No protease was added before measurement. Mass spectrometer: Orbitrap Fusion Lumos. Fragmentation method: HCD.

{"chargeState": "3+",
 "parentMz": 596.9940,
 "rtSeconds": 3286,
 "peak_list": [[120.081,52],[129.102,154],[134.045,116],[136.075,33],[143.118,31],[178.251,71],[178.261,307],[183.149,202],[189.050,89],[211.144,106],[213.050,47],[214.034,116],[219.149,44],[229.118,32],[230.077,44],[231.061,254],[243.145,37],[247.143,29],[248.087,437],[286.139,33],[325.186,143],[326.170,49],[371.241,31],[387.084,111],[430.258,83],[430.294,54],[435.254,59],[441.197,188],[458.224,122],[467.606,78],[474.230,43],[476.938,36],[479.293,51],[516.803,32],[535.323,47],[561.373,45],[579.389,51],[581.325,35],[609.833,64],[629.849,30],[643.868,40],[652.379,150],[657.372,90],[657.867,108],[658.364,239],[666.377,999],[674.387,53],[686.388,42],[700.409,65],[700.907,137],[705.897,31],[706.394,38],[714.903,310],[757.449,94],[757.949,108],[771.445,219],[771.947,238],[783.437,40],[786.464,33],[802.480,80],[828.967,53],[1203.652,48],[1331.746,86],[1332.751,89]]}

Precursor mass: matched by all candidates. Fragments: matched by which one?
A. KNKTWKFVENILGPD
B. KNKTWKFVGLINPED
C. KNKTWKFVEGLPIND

Answer: C
b and y ions that find a matching peak: 7 for A, 6 for B and 14 for C.

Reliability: 0.99
Annotation:
666.377	b11++
248.087	y2
714.903	b12++
231.061	y2-NH3
658.364	b5
771.947	b13++ 13C
771.445	b13++
183.149	int(LP-CO)
441.197	y4-NH3
325.186	int(PIN)
458.224	y4
134.045	y1
657.867	b11-NH3++
211.144	int(LP)
657.372	b11-H2O++
1332.751	b11 13C
1331.746	b11
609.833	b10++
120.081	immonium F
230.077	y2-H2O
219.149	int(FV-CO)
706.394	b12-NH3++
243.145	b2
581.325	b9++
286.139	int(VEG)
786.464	b6
516.803	b8++
229.118	int(VE)
371.241	b3
705.897	b12-H2O++
247.143	int(FV)